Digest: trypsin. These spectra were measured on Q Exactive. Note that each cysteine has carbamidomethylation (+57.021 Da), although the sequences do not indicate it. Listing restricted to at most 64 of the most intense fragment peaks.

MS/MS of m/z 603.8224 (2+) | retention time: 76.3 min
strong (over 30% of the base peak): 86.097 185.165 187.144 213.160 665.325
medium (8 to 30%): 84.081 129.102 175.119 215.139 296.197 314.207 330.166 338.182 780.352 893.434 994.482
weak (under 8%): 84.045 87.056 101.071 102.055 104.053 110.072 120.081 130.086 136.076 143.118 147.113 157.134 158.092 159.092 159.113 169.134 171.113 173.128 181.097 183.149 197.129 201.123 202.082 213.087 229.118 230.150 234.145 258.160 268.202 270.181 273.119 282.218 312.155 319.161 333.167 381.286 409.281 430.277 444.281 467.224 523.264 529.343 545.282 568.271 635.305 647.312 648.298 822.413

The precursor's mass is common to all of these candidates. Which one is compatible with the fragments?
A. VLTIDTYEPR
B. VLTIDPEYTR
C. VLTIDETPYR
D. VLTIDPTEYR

D (VLTIDPTEYR).

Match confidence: confident, 99%
Assignments: [(84.045, "imm. E-H2O"), (86.097, "imm. L/I"), (102.055, "imm. E"), (136.076, "imm. Y"), (158.092, "y1-NH3"), (175.119, "y1"), (185.165, "a2"), (187.144, "int(LT-CO)"), (197.129, "int(LT-H2O)"), (201.123, "int(ID-CO)"), (213.087, "int(DP)"), (213.160, "b2"), (215.139, "int(LT)"), (229.118, "int(ID)"), (296.197, "b3-H2O"), (312.155, "int(TID-H2O)"), (314.207, "b3"), (330.166, "int(TID)"), (333.167, "y5^2+"), (338.182, "y2"), (409.281, "b4-H2O"), (467.224, "y3"), (545.282, "y9-H2O^2+"), (568.271, "y4"), (647.312, "y5-H2O"), (648.298, "y5-NH3"), (665.325, "y5"), (780.352, "y6"), (893.434, "y7"), (994.482, "y8")]